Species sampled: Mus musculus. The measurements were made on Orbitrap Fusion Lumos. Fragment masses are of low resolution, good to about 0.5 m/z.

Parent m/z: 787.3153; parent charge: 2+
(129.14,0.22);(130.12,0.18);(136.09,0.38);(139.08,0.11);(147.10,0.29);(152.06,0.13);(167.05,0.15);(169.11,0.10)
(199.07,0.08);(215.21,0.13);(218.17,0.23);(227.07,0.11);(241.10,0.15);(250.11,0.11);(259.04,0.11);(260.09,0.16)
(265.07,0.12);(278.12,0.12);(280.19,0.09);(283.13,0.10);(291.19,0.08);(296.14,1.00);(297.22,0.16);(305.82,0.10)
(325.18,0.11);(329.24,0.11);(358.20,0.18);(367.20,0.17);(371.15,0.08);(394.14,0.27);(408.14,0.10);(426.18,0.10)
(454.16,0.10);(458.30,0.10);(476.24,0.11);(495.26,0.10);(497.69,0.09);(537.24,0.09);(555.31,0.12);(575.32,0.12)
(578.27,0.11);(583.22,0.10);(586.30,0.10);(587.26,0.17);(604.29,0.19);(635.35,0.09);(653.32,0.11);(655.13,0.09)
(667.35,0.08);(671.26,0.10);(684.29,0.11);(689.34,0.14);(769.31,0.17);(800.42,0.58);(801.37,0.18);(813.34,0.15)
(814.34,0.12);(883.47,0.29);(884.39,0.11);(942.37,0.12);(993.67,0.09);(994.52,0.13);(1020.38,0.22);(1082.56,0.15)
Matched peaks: 147.10 y1, 218.17 y2, 476.24 y4, 604.29 y5, 800.42 y7, 555.31 y9²⁺, 265.07 b2, 394.14 b3, 129.14 y1-H2O, 586.30 y5-H2O, 587.26 y5-NH3, 883.47 y8-H3PO4, 1082.56 y10-H3PO4, 167.05 b2-H3PO4, 296.14 b3-H3PO4, 367.20 b4-H3PO4, 495.26 b5-H3PO4, 942.37 a8, 801.37 y7 13C, 884.39 y8-H3PO4 13C
Best match: S(+79.97)PEAQT(+79.97)PVQEEAK
Probability: 99%
Also possible: none
PTMs: phosphorylation on S1 and phosphorylation on T6 | Elemental formula: C59H98N16O30P2 | Calculated monoisotopic mass: 1572.6110 Da | Intensity explained: 46% | Backbone bonds with an ion: 8 of 12 | Taxon: Mus musculus